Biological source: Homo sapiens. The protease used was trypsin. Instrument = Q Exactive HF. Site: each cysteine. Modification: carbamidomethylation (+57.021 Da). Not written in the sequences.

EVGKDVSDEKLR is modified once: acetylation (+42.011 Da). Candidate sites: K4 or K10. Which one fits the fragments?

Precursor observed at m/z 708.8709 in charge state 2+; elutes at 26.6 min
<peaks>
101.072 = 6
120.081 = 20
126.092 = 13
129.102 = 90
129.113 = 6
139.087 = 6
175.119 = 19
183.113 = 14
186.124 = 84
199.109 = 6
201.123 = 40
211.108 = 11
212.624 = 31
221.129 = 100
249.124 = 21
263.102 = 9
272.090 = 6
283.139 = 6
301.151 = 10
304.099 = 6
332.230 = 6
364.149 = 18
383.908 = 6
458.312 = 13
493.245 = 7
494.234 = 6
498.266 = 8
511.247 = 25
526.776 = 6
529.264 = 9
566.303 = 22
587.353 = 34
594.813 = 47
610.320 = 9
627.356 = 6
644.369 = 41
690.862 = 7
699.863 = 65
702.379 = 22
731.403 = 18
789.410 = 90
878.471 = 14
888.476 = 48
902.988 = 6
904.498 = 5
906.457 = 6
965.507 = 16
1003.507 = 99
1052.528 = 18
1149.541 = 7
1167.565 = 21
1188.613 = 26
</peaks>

With the modification on K10 there is a fit to y6 at 789.410, y7 at 888.476 and y8 at 1003.507; with it on K4 there is not. The modification is on K10: EVGKDVSDEK(+42.01)LR.

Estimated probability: 99%
Assigned peaks: imm. K(ac)-NH3 (126.092), imm. R (129.113), y1 (175.119), internal-GK (186.124), a2 (201.123), b2-H2O (211.108), internal-GKD (301.151), y3 (458.312), y8-H2O(2+) (493.245), b5-H2O (511.247), b5 (529.264), y9(2+) (566.303), y4 (587.353), y10(2+) (594.813), b6-H2O (610.320), p-H2O(2+) (699.863), y5 (702.379), y6 (789.410), y7 (888.476), y8 (1003.507), y10 (1188.613)